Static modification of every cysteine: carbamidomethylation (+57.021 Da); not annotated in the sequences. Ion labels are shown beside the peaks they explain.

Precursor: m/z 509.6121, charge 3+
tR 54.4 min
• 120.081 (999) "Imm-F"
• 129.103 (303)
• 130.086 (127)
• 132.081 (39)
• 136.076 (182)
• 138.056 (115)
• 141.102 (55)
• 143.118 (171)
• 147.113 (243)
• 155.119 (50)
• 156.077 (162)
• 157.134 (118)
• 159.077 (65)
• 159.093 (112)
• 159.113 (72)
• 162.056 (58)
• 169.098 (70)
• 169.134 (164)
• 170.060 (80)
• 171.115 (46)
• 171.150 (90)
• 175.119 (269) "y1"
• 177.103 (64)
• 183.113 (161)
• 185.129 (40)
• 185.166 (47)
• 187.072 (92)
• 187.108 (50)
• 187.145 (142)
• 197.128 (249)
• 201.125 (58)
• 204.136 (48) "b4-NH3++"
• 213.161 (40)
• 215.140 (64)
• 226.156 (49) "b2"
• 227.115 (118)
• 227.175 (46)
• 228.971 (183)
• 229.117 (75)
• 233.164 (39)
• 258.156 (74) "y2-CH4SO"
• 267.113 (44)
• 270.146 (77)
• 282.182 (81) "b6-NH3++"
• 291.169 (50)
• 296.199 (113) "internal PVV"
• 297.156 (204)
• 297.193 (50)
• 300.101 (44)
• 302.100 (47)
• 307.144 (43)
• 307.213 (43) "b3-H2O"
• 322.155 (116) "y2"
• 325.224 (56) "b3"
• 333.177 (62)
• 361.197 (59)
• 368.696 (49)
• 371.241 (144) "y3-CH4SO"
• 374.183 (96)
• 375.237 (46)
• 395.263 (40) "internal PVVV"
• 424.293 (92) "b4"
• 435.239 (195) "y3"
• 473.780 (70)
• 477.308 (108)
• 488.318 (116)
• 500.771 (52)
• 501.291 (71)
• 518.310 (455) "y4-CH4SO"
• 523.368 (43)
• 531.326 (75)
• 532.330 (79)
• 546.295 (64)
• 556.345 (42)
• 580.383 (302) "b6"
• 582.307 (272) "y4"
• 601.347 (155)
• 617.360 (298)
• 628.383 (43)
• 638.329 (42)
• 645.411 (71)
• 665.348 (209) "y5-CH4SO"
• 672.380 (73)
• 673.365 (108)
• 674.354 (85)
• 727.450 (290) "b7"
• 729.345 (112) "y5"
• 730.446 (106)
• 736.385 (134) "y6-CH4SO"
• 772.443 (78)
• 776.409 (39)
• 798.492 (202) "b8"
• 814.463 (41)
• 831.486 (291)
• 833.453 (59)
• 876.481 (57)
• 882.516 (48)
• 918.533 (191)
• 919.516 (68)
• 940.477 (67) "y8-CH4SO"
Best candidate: KPVVVGFAM(ox)FLM(ox)R
Chance of being right: 0.99
Alternatives: -
Formula: C71H115N17O16S2
Theoretical neutral mass: 1525.8149 Da
Mass error: -0.3 ppm
Share of listed intensity explained: 38%
Bond coverage: 10 of 12
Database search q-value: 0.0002
Order not fixed by the main ion series: K1-P2, V5-G6

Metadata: Conditions of this sample: organism: Metallosphaera javensis; material: whole cells; treatment: none (host monoculture). The protease here was trypsin. Acquisition: HCD on Orbitrap Exploris 480.